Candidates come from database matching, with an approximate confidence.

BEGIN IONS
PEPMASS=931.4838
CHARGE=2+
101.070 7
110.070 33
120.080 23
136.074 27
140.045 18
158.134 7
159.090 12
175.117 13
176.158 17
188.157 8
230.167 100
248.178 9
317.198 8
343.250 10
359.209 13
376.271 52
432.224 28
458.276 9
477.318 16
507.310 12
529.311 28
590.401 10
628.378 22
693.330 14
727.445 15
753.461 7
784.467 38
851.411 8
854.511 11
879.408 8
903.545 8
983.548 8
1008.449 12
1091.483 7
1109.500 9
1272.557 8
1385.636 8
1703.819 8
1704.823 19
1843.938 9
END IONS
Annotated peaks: [(120.08, "imm F"), (136.07, "imm Y"), (159.09, "imm W"), (230.17, "whole tag"), (317.20, "b1"), (376.27, "y1"), (432.22, "b2"), (477.32, "y2"), (590.40, "y3"), (693.33, "b4"), (753.46, "y4"), (851.41, "a5"), (854.51, "y5"), (879.41, "b5"), (983.55, "y6"), (1008.45, "b6"), (1091.48, "b7-H2O"), (1109.50, "b7"), (1272.56, "b8"), (1385.64, "b9")]
Putative IDs:
  [TMT6plex]-SDFNWETYLTK[TMT6plex] (0.99)
Formula: C81[13C]8H130N16[15N]2O25
Calculated mass: 1860.9664 Da
Share of listed intensity explained: 55%
Cleavages seen: 9 of 10
Protein: Uncharacterized protein (NEMVEDRAFT_v1g20650, A7SAH4)
Species: Nematostella vectensis
Observed mass: 1860.953 Da

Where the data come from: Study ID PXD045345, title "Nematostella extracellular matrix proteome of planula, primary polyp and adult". The biological material was derived from Nematostella vectensis. Experimental condition: material: decellularized mesoglea (extracellular matrix). The peptides come from proteins digested with trypsin. Instrument used: Q Exactive.